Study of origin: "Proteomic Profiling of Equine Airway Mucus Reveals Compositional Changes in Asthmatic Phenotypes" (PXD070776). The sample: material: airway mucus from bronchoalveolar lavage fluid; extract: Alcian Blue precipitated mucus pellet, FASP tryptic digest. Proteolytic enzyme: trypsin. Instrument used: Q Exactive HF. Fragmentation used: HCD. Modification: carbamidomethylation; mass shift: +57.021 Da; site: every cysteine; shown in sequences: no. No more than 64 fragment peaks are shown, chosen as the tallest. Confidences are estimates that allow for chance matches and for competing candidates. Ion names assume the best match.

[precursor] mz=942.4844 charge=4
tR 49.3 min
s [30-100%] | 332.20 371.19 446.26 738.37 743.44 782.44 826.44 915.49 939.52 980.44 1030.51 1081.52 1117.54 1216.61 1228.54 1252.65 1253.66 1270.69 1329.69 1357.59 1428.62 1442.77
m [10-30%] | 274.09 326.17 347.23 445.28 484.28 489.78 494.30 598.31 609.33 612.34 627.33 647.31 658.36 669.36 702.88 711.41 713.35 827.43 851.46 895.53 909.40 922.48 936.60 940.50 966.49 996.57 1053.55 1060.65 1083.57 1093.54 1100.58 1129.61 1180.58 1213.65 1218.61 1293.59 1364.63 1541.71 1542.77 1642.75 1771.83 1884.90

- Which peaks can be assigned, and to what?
  * 347.23 = y3 +LSK
* 494.30 = y4 +F
* 609.33 = y5 +D
* 738.37 = y6 +E
* 851.46 = y7 +L
* 966.49 = y8 +D
* 1081.52 = y9 +D
* 1228.54 = y10 +M(ox)
* 1357.59 = y11 +E
* 1428.62 = y12 +A
* 1541.71 = y13 +L
* 1642.75 = y14 +T
* 1771.83 = y15 +E
* 1884.90 = y16 +L
* 371.19 = b3 +LEQ
* 484.28 = b4 +L
* 612.34 = b5 +Q
* 669.36 = b6 +G
* 782.44 = b7 +I
* 895.53 = b8 +I
* 996.57 = b9 +T
* 1293.59 = y11-CH4SO
* 1364.63 = y12-CH4SO

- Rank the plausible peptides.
  LEQLQGIITATSANTELVLETLAEM(ox)DDLEDFLSK
Est. probability: 0.99

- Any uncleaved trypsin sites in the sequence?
  Zero.

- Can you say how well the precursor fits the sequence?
  The calculated m/z is 942.4762, so the error is +8.7 ppm.

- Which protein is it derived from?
  Inter-alpha-trypsin inhibitor heavy chain 2 (ITIH2, F7DAF6), residues 538 to 571.